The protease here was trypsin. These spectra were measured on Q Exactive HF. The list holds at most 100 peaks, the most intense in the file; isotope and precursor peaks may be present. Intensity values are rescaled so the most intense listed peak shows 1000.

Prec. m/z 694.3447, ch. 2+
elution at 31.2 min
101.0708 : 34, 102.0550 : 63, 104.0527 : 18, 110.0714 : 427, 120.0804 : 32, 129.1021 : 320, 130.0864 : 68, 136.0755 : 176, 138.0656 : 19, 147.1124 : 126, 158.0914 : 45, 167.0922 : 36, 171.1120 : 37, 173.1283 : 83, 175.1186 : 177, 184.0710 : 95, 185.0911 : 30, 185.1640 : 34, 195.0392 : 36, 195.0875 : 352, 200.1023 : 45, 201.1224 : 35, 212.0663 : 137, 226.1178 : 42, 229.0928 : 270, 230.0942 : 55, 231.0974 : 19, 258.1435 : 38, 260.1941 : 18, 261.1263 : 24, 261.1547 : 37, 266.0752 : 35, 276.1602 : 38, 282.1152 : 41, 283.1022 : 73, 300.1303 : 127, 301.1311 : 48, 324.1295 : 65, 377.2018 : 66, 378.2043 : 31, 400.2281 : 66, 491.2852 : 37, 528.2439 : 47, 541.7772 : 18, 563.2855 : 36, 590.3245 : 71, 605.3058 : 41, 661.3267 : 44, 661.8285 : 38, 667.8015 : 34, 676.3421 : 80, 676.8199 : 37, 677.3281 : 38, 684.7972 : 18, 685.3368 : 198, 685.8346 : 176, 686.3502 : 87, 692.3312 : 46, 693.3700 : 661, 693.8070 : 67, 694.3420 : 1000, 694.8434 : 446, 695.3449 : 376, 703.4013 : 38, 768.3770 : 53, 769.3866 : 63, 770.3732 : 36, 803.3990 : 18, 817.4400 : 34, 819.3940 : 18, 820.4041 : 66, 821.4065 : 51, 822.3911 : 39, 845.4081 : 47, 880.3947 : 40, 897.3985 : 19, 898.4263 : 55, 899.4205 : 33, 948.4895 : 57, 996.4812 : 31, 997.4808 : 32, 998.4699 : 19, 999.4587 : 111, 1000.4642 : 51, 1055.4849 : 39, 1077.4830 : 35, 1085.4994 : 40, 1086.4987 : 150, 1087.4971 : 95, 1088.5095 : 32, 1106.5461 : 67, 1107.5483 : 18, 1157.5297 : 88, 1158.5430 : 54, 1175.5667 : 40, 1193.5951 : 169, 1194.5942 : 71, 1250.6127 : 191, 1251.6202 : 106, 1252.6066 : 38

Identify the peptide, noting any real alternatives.
HGSGTMNLGGSLTR 90%

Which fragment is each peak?
immonium M (104.05) | immonium H (110.07) | y(1)-NH3 (158.09) | a(2) (167.09) | y(1) (175.12) | b(2) (195.09) | int GSL (258.14) | b(3) (282.12) | y(8)-H2O++ (400.23) | y(6) (590.32) | precursor-H2O++ (685.34) | precursor-H2O++ iso1 (685.83) | precursor++ (694.34) | precursor++ iso1 (694.84) | precursor++ iso2 (695.34) | y(7) (703.40) | y(8) (817.44) | y(9) (948.49) | y(11) (1106.55) | y(11) iso1 (1107.55) | y(12)-H2O (1175.57) | y(12) (1193.60) | y(12) iso1 (1194.59) | y(13) (1250.61) | y(13) iso1 (1251.62)
Likely interfering peptide: NNASTEYDLTEK, 2+, precursor 692.82. Ions: y(1) (147.11) | b(2) (229.09) | b(3) (300.13) | y(3) (377.20) | y(6) (768.38) | y(8) (998.47) | y(9) (1085.50)